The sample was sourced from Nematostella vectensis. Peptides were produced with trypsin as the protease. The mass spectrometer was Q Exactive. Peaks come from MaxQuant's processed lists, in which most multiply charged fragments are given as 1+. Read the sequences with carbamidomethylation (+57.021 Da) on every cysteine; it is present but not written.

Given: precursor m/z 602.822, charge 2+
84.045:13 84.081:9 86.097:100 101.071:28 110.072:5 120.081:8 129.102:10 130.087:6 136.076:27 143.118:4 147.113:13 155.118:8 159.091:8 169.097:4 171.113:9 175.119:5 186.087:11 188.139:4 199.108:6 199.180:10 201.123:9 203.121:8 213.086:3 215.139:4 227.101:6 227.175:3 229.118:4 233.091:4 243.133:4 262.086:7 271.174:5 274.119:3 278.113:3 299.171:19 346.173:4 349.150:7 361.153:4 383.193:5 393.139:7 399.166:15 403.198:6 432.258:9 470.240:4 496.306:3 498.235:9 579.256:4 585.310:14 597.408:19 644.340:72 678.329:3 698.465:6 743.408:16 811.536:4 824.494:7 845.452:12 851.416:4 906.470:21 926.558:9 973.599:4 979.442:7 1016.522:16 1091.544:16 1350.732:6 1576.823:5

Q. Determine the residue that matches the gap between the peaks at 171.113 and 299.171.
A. A difference of 128.058 is observed; it matches glutamine (Q), residue mass 128.059.

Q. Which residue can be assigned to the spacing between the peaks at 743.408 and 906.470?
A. Difference 163.062, in line with tyrosine (Y) (residue mass 163.063).

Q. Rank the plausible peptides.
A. {"IGQYVPDWVK": "confident, 99%"}

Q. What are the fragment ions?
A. {"86.097": "imm(L/I)", "644.340": "y5", "101.071": "imm(Q)", "136.076": "imm(Y)", "906.470": "y7", "299.171": "b3", "743.408": "y6", "1091.544": "y9", "1016.522": "y8-H2O", "399.166": "internal PDW", "84.045": "imm(Q-NH3)", "147.113": "y1", "186.087": "internal GQ", "129.102": "y1-H2O", "432.258": "y3", "171.113": "b2", "84.081": "imm(K-NH3)", "498.235": "internal VPDW", "159.091": "imm(W)", "349.150": "internal GQY", "130.087": "y1-NH3", "271.174": "a3", "143.118": "a2", "213.086": "internal PD"}

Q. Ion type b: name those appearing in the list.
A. b2 and b3.

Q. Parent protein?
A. ATP synthase subunit d, mitochondrial (NEMVEDRAFT_v1g191692, A7SNG9), residues 6 to 15.